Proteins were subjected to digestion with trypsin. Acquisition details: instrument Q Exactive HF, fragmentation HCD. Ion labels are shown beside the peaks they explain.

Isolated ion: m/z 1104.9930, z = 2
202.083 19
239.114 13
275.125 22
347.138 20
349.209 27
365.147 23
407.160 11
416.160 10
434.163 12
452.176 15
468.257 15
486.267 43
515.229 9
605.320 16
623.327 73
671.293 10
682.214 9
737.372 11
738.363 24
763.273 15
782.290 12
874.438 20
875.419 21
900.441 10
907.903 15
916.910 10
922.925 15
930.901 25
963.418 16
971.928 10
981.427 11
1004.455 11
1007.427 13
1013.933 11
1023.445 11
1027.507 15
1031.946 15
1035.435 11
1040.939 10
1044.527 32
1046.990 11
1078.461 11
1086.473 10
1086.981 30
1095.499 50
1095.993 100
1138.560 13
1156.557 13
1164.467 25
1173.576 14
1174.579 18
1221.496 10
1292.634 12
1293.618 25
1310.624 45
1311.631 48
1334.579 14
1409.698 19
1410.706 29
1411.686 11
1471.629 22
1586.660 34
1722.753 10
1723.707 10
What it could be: unassigned
Observed mass: 2207.971 Da